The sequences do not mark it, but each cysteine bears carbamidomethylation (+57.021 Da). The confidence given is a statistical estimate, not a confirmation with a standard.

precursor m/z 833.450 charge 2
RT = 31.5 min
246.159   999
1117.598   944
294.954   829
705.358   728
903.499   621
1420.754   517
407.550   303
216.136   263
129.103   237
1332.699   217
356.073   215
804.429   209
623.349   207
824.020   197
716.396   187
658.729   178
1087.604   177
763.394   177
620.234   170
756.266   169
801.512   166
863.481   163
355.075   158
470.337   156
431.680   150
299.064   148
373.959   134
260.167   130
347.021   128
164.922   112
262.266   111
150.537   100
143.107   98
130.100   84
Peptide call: FSVSKDVVVSKEDAR
ID confidence: 99%
PTMs: none; Elemental formula: C72H120N20O25; Calculated mass: 1664.8733 Da; Matched intensity: 52%
Annotation: internal-SK (216.136), y2 (246.159), y11 2+ (623.349), y6 (705.358), y13 2+ (716.396), b7 (763.394), y7 (804.429), y8 (903.499), y10 (1117.598), b13 (1420.754)

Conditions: The sample was obtained from Homo sapiens. The peptides result from digestion with trypsin. Which fragmentation method? HCD.